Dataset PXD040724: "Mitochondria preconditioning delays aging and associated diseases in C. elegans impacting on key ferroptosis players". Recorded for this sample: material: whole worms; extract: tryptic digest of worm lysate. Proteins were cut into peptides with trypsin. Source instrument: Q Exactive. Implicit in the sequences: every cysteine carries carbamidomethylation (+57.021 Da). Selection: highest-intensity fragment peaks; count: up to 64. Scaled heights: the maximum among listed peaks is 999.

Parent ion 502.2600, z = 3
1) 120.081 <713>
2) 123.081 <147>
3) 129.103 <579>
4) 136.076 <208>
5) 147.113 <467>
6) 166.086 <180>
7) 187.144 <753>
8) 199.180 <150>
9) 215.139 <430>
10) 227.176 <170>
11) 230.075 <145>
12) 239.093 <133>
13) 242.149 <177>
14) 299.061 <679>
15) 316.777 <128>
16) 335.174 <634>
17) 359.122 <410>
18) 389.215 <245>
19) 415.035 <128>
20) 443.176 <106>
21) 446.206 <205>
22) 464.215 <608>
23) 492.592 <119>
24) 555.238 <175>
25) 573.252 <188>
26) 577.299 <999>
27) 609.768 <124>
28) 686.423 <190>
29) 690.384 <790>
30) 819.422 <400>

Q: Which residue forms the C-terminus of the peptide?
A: Lysine, K.

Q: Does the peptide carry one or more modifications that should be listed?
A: No modification to report.

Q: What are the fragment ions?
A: 147.113 [y1]; 335.174 [y3]; 464.215 [y4]; 577.299 [y5]; 690.384 [y6]; 819.422 [y7]; 215.139 [b2]; 573.252 [b5]; 129.103 [y1-H2O]; 446.206 [y4-H2O]; 555.238 [b5-H2O]; 187.144 [a2]; 199.180 [internal LI-CO]; 227.176 [internal LI]; 230.075 [internal ND]; 359.122 [internal NDE]

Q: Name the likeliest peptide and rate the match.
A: TLNDELELIEGMK
Probability: 0.99

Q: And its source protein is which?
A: Chaperonin homolog Hsp-60, mitochondrial (hsp-60, P50140), residues 197 to 209.

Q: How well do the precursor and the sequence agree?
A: Expected m/z 502.2570; deviation +6.0 ppm.